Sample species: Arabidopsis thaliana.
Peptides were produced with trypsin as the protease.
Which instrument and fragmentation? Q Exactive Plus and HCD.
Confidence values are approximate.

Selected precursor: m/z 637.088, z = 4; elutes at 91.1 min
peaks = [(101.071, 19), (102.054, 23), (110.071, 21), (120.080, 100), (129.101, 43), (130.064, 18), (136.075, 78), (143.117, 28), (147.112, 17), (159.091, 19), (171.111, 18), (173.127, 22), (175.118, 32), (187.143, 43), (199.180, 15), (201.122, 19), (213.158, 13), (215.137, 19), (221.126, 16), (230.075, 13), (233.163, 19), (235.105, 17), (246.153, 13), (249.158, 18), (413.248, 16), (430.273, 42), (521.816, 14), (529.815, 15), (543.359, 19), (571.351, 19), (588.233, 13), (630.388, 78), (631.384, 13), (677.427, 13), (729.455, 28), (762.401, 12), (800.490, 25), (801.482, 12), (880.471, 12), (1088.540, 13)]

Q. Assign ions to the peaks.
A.
175.12,y1
246.15,y2
430.27,y4
543.36,y5
630.39,y6
729.46,y7
800.49,y8
521.82,y9++
571.35,y10++
677.43,y12++
230.08,b2
413.25,y4-NH3
588.23,b5-H2O
101.07,immonium Q
102.05,immonium E

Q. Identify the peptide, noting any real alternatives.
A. DNM(ox)TKEEAEQLVVK(gg)AVSLAIAR - very high

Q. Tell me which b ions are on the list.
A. b2.